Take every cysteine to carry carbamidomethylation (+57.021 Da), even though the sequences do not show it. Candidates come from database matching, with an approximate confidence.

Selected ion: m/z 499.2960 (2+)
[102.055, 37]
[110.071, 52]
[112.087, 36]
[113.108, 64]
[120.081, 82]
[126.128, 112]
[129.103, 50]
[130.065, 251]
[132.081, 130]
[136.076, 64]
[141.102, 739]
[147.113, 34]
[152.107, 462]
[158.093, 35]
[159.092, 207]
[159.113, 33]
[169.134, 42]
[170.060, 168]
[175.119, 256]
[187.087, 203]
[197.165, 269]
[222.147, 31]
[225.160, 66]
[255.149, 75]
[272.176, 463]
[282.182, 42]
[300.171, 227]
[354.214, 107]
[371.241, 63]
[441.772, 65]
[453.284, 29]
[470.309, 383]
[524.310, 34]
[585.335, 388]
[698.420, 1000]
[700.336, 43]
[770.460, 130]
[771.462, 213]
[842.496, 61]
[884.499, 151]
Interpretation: LWLDVK(cr)R 99%
Modified residues: crotonylation on K6; Calculated monoisotopic mass: 996.5757 Da; Share of listed intensity explained: 49%; Backbone bonds with an ion: 6 of 6; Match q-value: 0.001; Observed mass: 996.577 Da; Order not fixed by the main ion series: none
Peak identities: 112.09: imm R-NH3; 158.09: y1-NH3; 159.09: imm W; 175.12: y1; 272.18: a2; 300.17: b2; 354.21: y2-NH3; 371.24: y2; 453.28: y3-NH3; 470.31: y3; 524.31: int(LDVK(cr)); 585.34: y4; 698.42: y5; 884.50: y6

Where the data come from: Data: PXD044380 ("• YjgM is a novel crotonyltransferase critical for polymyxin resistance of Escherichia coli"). Organism: Escherichia coli. Sample conditions: material: whole-cell protein; genotype: wild type; extract: crotonyl-lysine peptide enrichment. The peptides result from digestion with trypsin. Data were collected with HCD fragmentation on Q Exactive.